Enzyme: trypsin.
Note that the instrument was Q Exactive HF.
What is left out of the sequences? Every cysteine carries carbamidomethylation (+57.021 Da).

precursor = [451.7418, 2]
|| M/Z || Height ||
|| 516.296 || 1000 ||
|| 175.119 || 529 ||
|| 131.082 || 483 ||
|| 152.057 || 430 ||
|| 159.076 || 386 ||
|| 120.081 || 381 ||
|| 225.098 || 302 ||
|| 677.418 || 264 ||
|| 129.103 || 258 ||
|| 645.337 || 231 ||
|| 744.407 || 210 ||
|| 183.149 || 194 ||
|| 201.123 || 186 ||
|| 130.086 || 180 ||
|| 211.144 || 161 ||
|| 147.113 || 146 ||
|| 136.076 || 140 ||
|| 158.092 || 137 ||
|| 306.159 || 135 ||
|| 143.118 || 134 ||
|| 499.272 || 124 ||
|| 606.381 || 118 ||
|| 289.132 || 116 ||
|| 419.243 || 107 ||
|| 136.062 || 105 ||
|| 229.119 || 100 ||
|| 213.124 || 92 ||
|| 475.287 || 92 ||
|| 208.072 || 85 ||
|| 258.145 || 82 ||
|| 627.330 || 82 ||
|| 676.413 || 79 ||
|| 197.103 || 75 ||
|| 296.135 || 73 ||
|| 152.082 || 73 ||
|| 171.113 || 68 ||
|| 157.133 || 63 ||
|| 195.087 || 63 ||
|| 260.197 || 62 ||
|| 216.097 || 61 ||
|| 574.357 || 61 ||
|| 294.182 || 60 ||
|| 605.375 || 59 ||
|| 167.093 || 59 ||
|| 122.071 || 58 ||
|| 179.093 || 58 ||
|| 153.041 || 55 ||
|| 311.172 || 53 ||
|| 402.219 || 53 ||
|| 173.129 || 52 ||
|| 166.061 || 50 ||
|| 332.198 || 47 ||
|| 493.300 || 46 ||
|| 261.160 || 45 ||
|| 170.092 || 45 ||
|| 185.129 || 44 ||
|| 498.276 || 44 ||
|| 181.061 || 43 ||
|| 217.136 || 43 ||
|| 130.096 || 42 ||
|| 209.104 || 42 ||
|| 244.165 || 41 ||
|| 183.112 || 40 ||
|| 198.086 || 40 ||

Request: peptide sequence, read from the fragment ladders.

For precursor m/z 451.7418 and charge 2+: neutral mass 901.469 Da.

y series from the C-terminal end, starting value H2O + H+ (19.018):
y1 175.119: +156.101 = R
y2 306.159: +131.040 = M
y3 419.243: +113.084 = L/I
y4 516.296: +97.053 = P
y5 645.337: +129.041 = E
y6 744.407: +99.070 = V
Subtracting the last y ion from MH+: 158.07 = perhaps A + S, or G + T (order unknown)

b ions in order from the N-terminus, measured from a proton (1.007):
b2 159.076: +158.069 = perhaps A + S, or G + T (order unknown)
b3 258.145: +99.069 = V

Partial sequence: [158.069]VEPLMR. Any L could be I.

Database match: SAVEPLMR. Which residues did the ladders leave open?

SA accounts for the 158.069 gap (calc. 158.069).
Whole peptide: calculated 901.469 Da, measured 901.469.

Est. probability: 99%
Peak annotations: 131.082 a2; 143.118 internal-AV-CO; 158.092 y1-NH3; 159.076 b2; 171.113 internal-AV; 175.119 y1; 183.149 internal-PL-CO; 201.123 internal-VE-CO; 211.144 internal-PL; 229.119 internal-VE; 258.145 b3; 289.132 y2-NH3; 306.159 y2; 402.219 y3-NH3; 419.243 y3; 499.272 y4-NH3; 516.296 y4; 627.330 y5-H2O; 645.337 y5; 744.407 y6